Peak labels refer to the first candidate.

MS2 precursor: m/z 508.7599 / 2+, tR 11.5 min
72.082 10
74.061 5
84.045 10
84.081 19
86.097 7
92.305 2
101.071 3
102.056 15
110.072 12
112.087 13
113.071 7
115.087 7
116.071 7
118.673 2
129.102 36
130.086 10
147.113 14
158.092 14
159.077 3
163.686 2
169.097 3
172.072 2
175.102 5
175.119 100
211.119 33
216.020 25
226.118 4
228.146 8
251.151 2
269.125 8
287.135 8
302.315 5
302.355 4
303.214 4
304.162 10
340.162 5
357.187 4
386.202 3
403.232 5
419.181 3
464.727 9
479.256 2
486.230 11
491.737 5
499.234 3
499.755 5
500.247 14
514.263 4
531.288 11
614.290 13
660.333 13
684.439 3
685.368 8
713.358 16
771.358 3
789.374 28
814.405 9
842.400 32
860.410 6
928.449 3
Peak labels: 175.119: y1 +R | 304.162: y2 +E | 403.232: y3 +V | 531.288: y4 +Q | 660.333: y5 +E | 789.374: y6 +E | 228.146: b2 +AR | 357.187: b3 +E | 486.230: b4 +E | 614.290: b5 +Q | 713.358: b6 +V | 842.400: b7 +E | 158.092: y1-17 | 287.135: y2-17 | 386.202: y3-17 | 514.263: y4-17 | 771.358: y6-18 | 928.449: y7-17 | 464.727: y7-17(2+) | 211.119: b2-17 | 340.162: b3-17 | 685.368: a6 | 814.405: a7 | 499.755: precursor-18(2+) | 500.247: precursor-17(2+) | 72.082: imm(V) | 84.045: imm(E-18) | 101.071: imm(Q) | 102.056: imm(E) | 112.087: imm(R-17)
Peptide candidates:
  AREEQVER (almost certain)
Elemental formula: C40H69N15O16
Theoretical neutral mass: 1015.5047 Da
Share of listed intensity explained: 66%
Bond coverage: 6 of 7
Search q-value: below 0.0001

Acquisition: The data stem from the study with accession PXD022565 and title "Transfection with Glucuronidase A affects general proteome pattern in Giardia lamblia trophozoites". This one is from Giardia duodenalis assemblage B. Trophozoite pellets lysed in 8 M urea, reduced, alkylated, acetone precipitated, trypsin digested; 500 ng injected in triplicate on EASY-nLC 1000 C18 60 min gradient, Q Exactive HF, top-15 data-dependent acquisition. Experimental condition: strain: WBC6; material: trophozoites; genotype: wild type (untransfected); medium: modified TYI-S-33. Peptides were produced with trypsin as the protease. The fragmentation method was HCD, and the measurements were made on Q Exactive HF.